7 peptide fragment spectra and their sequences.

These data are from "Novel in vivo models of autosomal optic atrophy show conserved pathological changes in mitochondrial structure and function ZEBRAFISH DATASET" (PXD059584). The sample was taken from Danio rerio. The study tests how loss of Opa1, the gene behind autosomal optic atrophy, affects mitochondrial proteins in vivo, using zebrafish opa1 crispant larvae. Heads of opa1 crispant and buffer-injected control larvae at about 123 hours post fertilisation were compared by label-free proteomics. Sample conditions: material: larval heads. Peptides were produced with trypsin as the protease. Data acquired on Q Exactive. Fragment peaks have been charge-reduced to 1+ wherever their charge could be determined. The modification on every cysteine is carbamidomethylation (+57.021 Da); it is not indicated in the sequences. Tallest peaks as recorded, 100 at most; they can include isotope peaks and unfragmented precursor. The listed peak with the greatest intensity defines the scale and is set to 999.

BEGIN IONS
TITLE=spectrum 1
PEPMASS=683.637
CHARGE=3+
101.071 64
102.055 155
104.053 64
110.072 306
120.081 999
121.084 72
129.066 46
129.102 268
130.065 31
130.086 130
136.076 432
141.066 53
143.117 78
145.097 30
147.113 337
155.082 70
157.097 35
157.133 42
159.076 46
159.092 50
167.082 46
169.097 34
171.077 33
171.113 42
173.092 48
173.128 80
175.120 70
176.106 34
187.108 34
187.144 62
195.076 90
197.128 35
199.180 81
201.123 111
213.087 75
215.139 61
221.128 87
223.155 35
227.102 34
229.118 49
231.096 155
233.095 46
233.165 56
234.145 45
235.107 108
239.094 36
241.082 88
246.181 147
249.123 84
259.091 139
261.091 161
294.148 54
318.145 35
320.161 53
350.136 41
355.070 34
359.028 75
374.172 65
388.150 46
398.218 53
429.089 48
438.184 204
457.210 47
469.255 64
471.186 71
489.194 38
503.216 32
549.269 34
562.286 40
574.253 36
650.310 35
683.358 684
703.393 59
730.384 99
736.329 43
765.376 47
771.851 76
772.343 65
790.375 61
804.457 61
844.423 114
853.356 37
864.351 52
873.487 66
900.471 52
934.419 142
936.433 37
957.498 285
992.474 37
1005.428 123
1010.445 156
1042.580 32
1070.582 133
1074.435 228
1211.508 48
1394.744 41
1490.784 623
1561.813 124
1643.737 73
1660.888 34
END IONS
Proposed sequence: EEFTAFLHPEEFDYM(ox)K
Assignment confidence: very high, 99%
Fragment ions: 102.055 a1; 104.053 imm(M); 110.072 imm(H); 120.081 imm(F); 121.084 imm(F) M+1; 129.102 y1-H2O; 130.086 y1-NH3; 136.076 imm(Y); 147.113 y1; 231.096 a2; 241.082 b2-H2O; 259.091 b2; 294.148 y2; 320.161 internal-FTA; 388.150 b3-H2O; 398.218 internal-FLH; 457.210 y3; 469.255 internal-AFLH; 489.194 y7^2; 736.329 y11^2; 771.851 y12^2; 1010.445 y8-CH4SO; 1074.435 y8; 1211.508 y9; 1643.737 y13

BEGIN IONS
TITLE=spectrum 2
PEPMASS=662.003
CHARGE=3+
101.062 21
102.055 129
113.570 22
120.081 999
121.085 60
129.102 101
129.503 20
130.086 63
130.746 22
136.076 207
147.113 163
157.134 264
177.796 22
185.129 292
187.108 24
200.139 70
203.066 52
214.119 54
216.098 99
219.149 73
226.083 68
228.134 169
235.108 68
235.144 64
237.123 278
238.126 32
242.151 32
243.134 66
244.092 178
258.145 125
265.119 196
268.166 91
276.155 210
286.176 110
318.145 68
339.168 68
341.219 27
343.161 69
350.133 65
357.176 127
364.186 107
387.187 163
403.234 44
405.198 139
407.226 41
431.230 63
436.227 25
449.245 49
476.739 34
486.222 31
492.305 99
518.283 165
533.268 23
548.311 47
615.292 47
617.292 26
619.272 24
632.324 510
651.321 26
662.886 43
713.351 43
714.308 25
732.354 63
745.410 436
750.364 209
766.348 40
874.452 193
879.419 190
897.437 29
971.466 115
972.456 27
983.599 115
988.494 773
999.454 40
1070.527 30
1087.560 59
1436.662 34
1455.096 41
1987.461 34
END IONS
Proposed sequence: LATYVSDFVNELNLEEK
Assignment confidence: very high, 99%
Fragment ions: 102.055 imm(E); 120.081 imm(F); 121.085 imm(F) M+1; 129.102 y1-H2O; 130.086 y1-NH3; 136.076 imm(Y); 147.113 y1; 157.134 a2; 185.129 b2; 187.108 internal-VS; 200.139 internal-LN-CO; 203.066 internal-SD; 214.119 internal-VN; 216.098 internal-NE-CO; 226.083 internal-NE-H2O; 228.134 internal-LN; 237.123 internal-TY-CO; 238.126 internal-TY-CO M+1; 243.134 internal-EL; 244.092 internal-NE; 258.145 y2-H2O; 265.119 internal-TY; 268.166 b3-H2O; 276.155 y2; 286.176 b3; 339.168 internal-NEL-H2O; 341.219 internal-LNL; 343.161 internal-VNE; 350.133 internal-SDF; 357.176 internal-NEL; 364.186 internal-TYV; 387.187 y3-H2O; 405.198 y3; 431.230 b4-H2O; 486.222 internal-NLEE; 518.283 y4; 548.311 b5; 615.292 y5-NH3; 632.324 y5; 732.354 b7-H2O; 745.410 y6; 750.364 b7; 874.452 y7; 879.419 b8-H2O; 897.437 b8; 971.466 y8-NH3; 988.494 y8; 1070.527 y9-NH3; 1087.560 y9

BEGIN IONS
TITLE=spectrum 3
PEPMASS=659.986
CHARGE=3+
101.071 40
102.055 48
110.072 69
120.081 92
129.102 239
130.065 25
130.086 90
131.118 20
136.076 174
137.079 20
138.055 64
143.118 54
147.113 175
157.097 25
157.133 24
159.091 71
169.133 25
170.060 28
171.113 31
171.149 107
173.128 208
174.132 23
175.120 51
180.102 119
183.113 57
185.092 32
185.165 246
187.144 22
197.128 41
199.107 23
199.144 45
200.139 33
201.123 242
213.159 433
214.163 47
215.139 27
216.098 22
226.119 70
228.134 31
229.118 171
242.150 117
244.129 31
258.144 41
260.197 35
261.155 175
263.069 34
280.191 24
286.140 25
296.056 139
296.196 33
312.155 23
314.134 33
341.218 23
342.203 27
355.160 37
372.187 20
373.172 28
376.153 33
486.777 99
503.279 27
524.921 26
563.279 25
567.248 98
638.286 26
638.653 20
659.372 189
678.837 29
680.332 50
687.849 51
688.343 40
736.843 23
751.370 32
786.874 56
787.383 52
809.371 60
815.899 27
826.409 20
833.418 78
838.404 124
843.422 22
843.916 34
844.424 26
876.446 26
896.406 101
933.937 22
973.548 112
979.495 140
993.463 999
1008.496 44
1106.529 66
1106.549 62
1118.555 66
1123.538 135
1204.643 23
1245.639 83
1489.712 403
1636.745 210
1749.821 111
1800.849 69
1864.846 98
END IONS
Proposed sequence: LDLM(ox)DEGTDAREILENK
Assignment confidence: very high, 99%
Fragment ions: 102.055 imm(E); 129.102 y1-H2O; 130.086 y1-NH3; 147.113 y1; 201.123 a2; 229.118 b2; 244.129 y2-NH3; 261.155 y2; 342.203 b3; 372.187 y3-H2O; 373.172 y3-NH3; 376.153 internal-DLM(ox); 486.777 y8^2; 503.279 y4; 638.653 prec-CH4SO^3; 678.837 y12-H2O^2; 687.849 y12^2; 736.843 y13-NH3^2; 1245.639 y11; 1489.712 y13; 1636.745 y14; 1749.821 y15; 1800.849 y16-CH4SO; 1864.846 y16

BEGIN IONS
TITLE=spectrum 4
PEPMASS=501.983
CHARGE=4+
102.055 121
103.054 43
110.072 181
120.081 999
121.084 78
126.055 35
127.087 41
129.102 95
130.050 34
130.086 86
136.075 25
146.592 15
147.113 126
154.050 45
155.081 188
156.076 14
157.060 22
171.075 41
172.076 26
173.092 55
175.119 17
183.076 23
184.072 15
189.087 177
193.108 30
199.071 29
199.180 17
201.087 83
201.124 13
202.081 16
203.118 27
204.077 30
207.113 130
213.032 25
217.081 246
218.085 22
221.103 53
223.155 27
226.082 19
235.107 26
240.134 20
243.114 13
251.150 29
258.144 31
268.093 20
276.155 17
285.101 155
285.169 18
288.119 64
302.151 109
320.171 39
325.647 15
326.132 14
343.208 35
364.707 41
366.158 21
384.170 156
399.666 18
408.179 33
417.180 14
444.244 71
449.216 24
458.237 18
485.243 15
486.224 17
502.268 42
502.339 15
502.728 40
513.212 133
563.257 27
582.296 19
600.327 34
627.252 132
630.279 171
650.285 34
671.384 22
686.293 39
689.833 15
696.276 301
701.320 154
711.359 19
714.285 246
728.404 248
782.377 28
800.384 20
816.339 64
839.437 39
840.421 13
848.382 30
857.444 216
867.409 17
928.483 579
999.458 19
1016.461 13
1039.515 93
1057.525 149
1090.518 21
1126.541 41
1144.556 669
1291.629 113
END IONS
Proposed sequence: HM(ox)VENSFSEAEGARPAEK
Assignment confidence: very high, 99%
Fragment ions: 102.055 imm(E); 110.072 imm(H); 120.081 imm(F); 121.084 imm(F) M+1; 129.102 y1-H2O; 130.086 y1-NH3; 147.113 y1; 173.092 internal-EA-CO; 183.076 internal-EA-H2O; 184.072 internal-NS-H2O; 189.087 internal-SE-CO; 199.071 internal-SE-H2O; 201.087 internal-EA; 202.081 internal-NS; 207.113 internal-SF-CO; 217.081 internal-SE; 218.085 internal-SE M+1; 221.103 b2-CH4SO; 235.107 internal-SF; 258.144 y2-H2O; 276.155 y2; 285.101 b2; 285.169 internal-GAR; 288.119 internal-SEA; 320.171 b3-CH4SO; 364.707 y7^2; 366.158 b3-H2O; 384.170 b3; 444.244 y4; 449.216 b4-CH4SO; 513.212 b4; 563.257 b5-CH4SO; 627.252 b5; 650.285 b6-CH4SO; 671.384 y6; 686.293 a6; 689.833 y13^2; 696.276 b6-H2O; 714.285 b6; 728.404 y7; 839.437 y8-H2O; 840.421 y8-NH3; 857.444 y8; 928.483 y9; 1039.515 y10-H2O; 1057.525 y10; 1126.541 y11-H2O; 1144.556 y11; 1291.629 y12

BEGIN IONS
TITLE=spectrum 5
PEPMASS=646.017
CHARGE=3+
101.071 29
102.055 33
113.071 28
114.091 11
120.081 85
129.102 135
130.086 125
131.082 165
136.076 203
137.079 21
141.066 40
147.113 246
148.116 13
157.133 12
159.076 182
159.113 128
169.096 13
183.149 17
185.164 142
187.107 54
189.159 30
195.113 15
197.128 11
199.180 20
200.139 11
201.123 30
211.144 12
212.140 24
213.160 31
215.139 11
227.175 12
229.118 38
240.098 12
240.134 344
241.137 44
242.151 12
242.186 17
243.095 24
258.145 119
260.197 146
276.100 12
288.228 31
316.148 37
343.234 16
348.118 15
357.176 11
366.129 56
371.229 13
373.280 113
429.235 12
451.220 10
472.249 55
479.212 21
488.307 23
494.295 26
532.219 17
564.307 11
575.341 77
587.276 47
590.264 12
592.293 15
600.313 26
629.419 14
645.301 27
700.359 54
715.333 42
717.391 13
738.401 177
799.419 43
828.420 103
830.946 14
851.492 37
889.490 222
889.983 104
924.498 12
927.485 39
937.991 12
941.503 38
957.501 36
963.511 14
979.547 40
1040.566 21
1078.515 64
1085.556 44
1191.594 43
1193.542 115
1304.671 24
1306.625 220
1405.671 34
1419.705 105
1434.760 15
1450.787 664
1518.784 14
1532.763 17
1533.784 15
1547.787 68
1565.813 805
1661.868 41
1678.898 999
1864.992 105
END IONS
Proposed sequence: ASVIDSRLDQIYSDLLK
Assignment confidence: very high, 99%
Fragment ions: 101.071 imm(Q); 129.102 y1-H2O; 130.086 y1-NH3; 131.082 a2; 136.076 imm(Y); 137.079 imm(Y) M+1; 141.066 b2-H2O; 147.113 y1; 148.116 y1 M+1; 159.076 b2; 159.113 internal-SV-CO; 169.096 internal-SV-H2O; 185.164 internal-VI-CO; 187.107 internal-SV; 199.180 internal-LL-CO; 201.123 internal-ID-CO; 213.160 internal-VI; 227.175 internal-LL; 229.118 internal-ID; 240.134 b3-H2O; 241.137 b3-H2O M+1; 242.151 internal-QI; 242.186 y2-H2O; 258.145 b3; 260.197 y2; 316.148 internal-IDS; 343.234 a4; 348.118 internal-YSD-H2O; 357.176 internal-LDQ; 366.129 internal-YSD; 371.229 b4; 373.280 y3; 429.235 internal-SDLL; 472.249 internal-IDSR; 479.212 internal-IYSD; 488.307 y4; 575.341 y5; 717.391 y12-NH3^2; 738.401 y6; 830.946 y14-H2O^2; 851.492 y7; 889.490 y15^2; 924.498 y16-NH3^2; 957.501 b9; 979.547 y8; 1085.556 b10; 1450.787 y12; 1565.813 y13; 1661.868 y14-NH3; 1678.898 y14; 1864.992 y16

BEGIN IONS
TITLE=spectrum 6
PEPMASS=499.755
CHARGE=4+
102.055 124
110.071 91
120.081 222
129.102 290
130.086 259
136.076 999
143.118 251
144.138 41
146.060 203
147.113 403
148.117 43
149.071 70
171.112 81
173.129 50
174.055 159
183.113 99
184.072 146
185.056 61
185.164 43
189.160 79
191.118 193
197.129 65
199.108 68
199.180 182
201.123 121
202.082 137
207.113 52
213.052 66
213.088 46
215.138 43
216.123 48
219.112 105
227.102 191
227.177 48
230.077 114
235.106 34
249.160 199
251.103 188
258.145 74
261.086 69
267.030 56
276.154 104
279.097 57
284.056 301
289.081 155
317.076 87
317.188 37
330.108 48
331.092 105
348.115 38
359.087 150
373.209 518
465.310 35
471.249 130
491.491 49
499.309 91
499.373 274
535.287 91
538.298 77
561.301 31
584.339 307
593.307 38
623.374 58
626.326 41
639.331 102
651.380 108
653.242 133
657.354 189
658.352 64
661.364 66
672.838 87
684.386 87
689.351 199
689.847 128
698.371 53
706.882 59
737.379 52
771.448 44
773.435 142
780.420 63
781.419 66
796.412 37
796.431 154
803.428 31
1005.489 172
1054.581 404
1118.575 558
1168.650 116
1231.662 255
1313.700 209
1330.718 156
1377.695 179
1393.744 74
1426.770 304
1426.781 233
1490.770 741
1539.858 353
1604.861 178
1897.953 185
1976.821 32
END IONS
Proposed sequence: NDYLLSFRPVRM(ox)DPEK
Assignment confidence: high, 90%
Fragment ions: 102.055 imm(E); 120.081 imm(F); 129.102 y1-H2O; 130.086 y1-NH3; 136.076 imm(Y); 147.113 y1; 148.117 y1 M+1; 202.082 a2; 213.052 b2-NH3; 230.077 b2; 258.145 y2-H2O; 276.154 y2; 373.209 y3; 535.287 y13^3; 657.354 y11-CH4SO^2; 689.351 y11^2; 689.847 y11^2 M+1; 737.379 y12-NH3^2; 1313.700 y11-CH4SO; 1377.695 y11; 1426.781 y12-CH4SO; 1490.770 y12; 1539.858 y13-CH4SO

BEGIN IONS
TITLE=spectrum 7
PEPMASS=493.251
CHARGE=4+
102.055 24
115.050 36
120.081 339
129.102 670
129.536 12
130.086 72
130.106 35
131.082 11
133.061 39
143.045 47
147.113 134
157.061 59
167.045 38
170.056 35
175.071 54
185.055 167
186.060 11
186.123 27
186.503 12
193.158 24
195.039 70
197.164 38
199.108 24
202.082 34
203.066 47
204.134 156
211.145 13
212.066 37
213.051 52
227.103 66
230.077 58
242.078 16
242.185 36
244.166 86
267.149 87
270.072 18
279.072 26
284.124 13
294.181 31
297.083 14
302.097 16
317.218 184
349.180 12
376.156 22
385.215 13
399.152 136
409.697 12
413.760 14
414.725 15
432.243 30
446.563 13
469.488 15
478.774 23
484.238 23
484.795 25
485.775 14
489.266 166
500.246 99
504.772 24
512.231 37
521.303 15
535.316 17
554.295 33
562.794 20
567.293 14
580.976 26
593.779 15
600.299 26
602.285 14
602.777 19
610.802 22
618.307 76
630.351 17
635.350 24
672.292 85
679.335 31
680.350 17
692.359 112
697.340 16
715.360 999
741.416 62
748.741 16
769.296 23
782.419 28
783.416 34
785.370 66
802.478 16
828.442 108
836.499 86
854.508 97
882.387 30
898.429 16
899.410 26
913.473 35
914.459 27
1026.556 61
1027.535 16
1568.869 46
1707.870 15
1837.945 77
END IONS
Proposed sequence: DNGDLRDDLKLPEGDLGK
Assignment confidence: very high, 99%
Fragment ions: 102.055 imm(E); 129.102 y1-H2O; 130.086 y1-NH3; 130.106 y1-H2O M+1; 147.113 y1; 186.123 y2-H2O; 202.082 a2; 204.134 y2; 212.066 b2-H2O; 213.051 b2-NH3; 230.077 b2; 270.072 b3-NH3; 284.124 internal-PEG; 302.097 internal-EGD; 317.218 y3; 349.180 y7-H2O^2; 399.152 internal-PEGD; 414.725 y8^2; 432.243 y4; 478.774 y9^2; 489.266 y5; 500.246 internal-DLRD; 512.231 internal-PEGDL; 535.316 y10^2; 580.976 y16^3; 600.299 y6-H2O; 618.307 y6; 715.360 y7; 828.442 y8; 1568.869 y14